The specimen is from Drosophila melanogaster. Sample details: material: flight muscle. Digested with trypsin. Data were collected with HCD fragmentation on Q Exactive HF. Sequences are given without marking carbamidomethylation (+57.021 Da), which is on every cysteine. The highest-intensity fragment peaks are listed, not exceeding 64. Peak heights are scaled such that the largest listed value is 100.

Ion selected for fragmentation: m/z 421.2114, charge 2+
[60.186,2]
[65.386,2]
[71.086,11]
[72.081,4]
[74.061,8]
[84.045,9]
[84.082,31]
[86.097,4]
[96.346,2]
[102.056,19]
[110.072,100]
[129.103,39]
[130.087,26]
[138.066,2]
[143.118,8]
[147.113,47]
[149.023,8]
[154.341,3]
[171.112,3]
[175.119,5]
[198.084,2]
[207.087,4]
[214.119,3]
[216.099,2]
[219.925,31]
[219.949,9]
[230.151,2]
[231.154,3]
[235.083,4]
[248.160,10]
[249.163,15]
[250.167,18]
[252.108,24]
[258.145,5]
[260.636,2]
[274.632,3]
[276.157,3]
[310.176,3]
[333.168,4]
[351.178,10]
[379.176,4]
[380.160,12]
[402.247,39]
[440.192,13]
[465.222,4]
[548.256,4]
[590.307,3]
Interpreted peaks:
* 147.113 = y1 +K
* 276.157 = y2 +E
* 590.307 = y5 +VNT
* 252.108 = b2 +HN
* 351.178 = b3 +V
* 465.222 = b4 +N
* 129.103 = y1-H2O
* 130.087 = y1-NH3
* 258.145 = y2-H2O
* 235.083 = b2-NH3
* 333.168 = b3-H2O
* 548.256 = b5-H2O
* 274.632 = b5-H2O(2+)
* 214.119 = int. NV
* 216.099 = int. NT
* 72.081 = immonium V
* 74.061 = immonium T
* 84.045 = immonium E-H2O
* 84.082 = immonium K-NH3
* 102.056 = immonium E
* 110.072 = immonium H
Peptide candidates:
- HNVNTEK (confidence 99%)
Source protein: FI23916p1 (13506, Q9W259); Protein positions: 265-271; Residues the ladder does not order: H1-N2